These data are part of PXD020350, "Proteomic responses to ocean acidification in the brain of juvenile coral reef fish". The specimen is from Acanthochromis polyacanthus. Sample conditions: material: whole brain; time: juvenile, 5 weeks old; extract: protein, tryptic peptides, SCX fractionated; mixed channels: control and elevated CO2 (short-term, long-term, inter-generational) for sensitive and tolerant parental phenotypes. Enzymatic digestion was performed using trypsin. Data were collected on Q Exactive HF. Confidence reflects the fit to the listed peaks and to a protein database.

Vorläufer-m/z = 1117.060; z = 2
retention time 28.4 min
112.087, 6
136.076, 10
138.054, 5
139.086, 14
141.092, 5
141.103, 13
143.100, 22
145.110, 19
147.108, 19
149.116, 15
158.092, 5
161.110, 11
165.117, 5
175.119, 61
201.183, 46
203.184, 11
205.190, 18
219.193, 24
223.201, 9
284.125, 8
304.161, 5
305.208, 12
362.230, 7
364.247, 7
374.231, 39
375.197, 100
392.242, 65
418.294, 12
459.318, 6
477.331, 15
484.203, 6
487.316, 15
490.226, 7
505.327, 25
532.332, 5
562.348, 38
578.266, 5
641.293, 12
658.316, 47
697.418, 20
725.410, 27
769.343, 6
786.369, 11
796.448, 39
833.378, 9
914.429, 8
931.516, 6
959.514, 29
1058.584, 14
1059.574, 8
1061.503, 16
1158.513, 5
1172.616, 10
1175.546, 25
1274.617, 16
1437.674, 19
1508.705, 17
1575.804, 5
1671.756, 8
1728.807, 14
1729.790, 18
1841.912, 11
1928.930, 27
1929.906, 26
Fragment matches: 175.119 y1 +R | 304.161 y2 +E | 375.197 y3 +A | 490.226 y4 +D | 658.316 y6 +PA | 786.369 y7 +Q | 914.429 y8 +Q | 1061.503 y9 +F | 1175.546 y10 +N | 1274.617 y11 +V | 1437.674 y12 +Y | 1508.705 y13 +A | 1671.756 y14 +Y | 1728.807 y15 +G | 1841.912 y16 +L | 392.242 b1 +[iTRAQ8plex]-S | 505.327 b2 +L | 562.348 b3 +G | 725.410 b4 +Y | 796.448 b5 +A | 959.514 b6 +Y | 1058.584 b7 +V | 1172.616 b8 +N | 1575.804 b11 +FQQ | 158.092 y1-NH3 | 641.293 y6-NH3 | 769.343 y7-NH3 | 1158.513 y10-NH3 | 487.316 b2-H2O | 364.247 a1 | 477.331 a2 | 697.418 a4 | 931.516 a6 | 284.125 internal PAD | 484.203 internal PADAE | 112.087 immonium R-NH3 | 136.076 immonium Y
Candidate peptides:
- [iTRAQ8plex]-SLGYAYVNFQQPADAER, probability 0.99
Matched intensity: 64%
Bond coverage: 15 of 16
Order taken from the database: P12-A13